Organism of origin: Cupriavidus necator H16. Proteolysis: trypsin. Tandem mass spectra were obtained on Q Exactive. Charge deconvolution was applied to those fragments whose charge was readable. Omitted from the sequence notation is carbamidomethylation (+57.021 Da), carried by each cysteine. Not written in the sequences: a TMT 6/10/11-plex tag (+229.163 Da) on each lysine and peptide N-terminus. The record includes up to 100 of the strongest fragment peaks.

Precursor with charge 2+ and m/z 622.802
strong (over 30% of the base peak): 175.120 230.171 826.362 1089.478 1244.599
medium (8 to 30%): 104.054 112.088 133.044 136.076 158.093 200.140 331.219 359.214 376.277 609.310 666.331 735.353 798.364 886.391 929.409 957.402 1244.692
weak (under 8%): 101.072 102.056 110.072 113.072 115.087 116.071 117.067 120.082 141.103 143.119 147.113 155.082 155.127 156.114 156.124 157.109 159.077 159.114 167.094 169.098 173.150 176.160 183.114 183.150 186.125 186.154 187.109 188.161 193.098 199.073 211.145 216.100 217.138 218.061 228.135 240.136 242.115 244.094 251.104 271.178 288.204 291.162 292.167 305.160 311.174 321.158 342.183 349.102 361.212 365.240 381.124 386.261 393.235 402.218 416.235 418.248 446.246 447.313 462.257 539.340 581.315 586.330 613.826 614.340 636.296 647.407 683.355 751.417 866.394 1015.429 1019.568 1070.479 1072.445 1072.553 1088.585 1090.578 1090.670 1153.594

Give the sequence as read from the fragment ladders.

The precursor appears at m/z 622.802 with charge 2+; its neutral mass is 1243.589 Da.

y series, reading in from the C-terminus, initial value water plus a proton (19.018):
y1 175.120: +156.102 = R
y2 288.204: +113.084 = L/I
y ion 636.296: +348.092 = unidentified residues
y ion 886.391: +250.095 = possibly S + Y
Between the last y ion and the whole peptide (MH+): 358.21 = E with the terminal +229.16

Here is the b series, read from the N-terminus and starting from a proton (1.007):
b1 359.214: +358.207 = E with the terminal +229.16
b2 446.246: +87.032 = S
b3 609.310: +163.064 = Y
b4 666.331: +57.021 = G
b5 826.362: +160.031 = C(+57.02)
b6 957.402: +131.040 = M
b7 1070.479: +113.077 = L/I
MH+ - H2O - last b ion: 156.11 = R

matched_peptide = ESYGCMIR; calculated_mass = 1243.589 Da. The steps do not tell L from I, so the letters chosen there are not shown by the ladders.

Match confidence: very high, 99%
Annotated peaks: E immonium 102.056, M immonium 104.054, R-NH3 immonium 112.088, C(cam) immonium 133.044, Y immonium 136.076, y1-H2O 157.109, y1-NH3 158.093, y1 175.120, whole tag 230.171, y2-NH3 271.178, y2 288.204, a1 331.219, int. GCM 349.102, b1 359.214, int. YGC 381.124, y3-NH3 402.218, a2 418.248, b2 446.246, a3 581.315, b3 609.310, y5 636.296, b4 666.331, a5 798.364, b5 826.362, y7 886.391, a6 929.409, b6 957.402, b7 1070.479, p 1244.599